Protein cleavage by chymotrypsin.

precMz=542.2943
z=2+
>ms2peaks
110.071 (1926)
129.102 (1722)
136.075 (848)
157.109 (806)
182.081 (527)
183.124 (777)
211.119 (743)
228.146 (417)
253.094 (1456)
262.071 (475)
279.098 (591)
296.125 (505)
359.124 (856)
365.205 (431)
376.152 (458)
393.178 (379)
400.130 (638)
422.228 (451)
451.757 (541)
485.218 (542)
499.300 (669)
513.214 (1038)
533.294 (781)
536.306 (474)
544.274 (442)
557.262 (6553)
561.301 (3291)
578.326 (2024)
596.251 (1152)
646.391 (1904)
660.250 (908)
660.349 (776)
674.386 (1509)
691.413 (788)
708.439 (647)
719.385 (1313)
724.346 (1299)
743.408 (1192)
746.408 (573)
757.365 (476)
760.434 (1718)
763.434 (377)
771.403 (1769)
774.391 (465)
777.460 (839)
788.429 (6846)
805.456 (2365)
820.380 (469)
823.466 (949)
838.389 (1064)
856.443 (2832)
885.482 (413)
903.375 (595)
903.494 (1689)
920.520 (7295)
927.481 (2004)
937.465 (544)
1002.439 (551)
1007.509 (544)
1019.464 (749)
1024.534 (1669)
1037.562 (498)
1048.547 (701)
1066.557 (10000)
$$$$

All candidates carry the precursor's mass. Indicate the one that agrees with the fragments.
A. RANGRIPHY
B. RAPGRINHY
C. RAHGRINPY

C; RAHGRINPY. Series b and y, matched ions: 5 for A, 5 for B and 12 for C.

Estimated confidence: high
Explained peaks:
788.429 b7-NH3
561.301 b5-NH3
856.443 y7
805.456 b7
578.326 b5
927.481 y8
110.071 imm H
674.386 b6-NH3
719.385 y6
136.075 imm Y
777.460 a7
691.413 b6
533.294 p-H2O++
211.119 b2-NH3
451.757 b8++
182.081 y1
376.152 y3-NH3
422.228 b4
365.205 b3
228.146 b2
885.482 b8-NH3
393.178 y3